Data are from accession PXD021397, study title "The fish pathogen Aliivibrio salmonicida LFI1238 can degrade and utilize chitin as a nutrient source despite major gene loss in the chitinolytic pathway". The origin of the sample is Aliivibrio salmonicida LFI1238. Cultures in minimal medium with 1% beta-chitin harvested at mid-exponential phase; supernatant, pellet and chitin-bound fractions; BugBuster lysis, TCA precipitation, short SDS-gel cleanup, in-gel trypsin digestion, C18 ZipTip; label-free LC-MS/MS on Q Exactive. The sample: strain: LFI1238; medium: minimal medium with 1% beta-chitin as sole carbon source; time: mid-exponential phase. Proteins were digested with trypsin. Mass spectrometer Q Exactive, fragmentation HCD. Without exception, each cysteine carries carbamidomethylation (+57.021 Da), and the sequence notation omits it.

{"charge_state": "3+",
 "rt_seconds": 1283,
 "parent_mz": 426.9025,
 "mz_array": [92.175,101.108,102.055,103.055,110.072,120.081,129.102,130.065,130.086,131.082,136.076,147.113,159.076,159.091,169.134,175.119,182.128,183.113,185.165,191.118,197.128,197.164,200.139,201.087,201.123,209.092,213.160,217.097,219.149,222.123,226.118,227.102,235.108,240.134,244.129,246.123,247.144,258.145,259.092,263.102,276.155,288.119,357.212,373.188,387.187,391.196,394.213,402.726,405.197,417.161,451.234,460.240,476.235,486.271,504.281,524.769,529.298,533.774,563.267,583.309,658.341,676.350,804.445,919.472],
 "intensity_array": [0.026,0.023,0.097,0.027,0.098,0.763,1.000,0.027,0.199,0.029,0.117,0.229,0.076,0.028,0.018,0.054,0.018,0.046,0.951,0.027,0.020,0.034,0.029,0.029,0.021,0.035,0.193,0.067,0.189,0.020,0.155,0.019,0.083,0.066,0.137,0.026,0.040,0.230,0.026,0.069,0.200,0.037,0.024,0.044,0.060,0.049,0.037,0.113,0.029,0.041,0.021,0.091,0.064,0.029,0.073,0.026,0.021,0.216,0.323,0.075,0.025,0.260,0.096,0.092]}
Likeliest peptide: IVFDKISAEEK, probability 0.99
Modified residues: none
Molecular formula: C58H95N13O19
Calculated monoisotopic mass: 1277.6867 Da
Precursor mass error: -0.8 ppm
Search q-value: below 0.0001
Organism: Aliivibrio salmonicida
Marked peaks: y1-H2O = 129.10, a2 = 185.17, imm(F) = 120.08, y5 = 563.27, y6 = 676.35, y2-H2O = 258.15, y1 = 147.11, y9^2 = 533.77, y2 = 276.16, y1-NH3 = 130.09, b2 = 213.16, internal VF-CO = 219.15, internal DK = 244.13, y7^2 = 402.73, imm(E) = 102.06, y7 = 804.45, y8 = 919.47, y8^2 = 460.24, internal FD-CO = 235.11, internal SA = 159.08, y10^2 = 583.31, internal FDKI = 504.28, internal FD = 263.10, y4 = 476.24, y3-H2O = 387.19, internal FDK = 391.20, internal IS-H2O = 183.11, internal SAEE = 417.16, internal VF = 247.14, internal SAE = 288.12, y7-NH3^2 = 394.21, internal AE = 201.09, internal SA-CO = 131.08, y3 = 405.20, internal EE = 259.09, y9-H2O^2 = 524.77, y6-H2O = 658.34, internal DKI = 357.21, imm(K) = 101.11, internal IS = 201.12, y8-H2O^2 = 451.23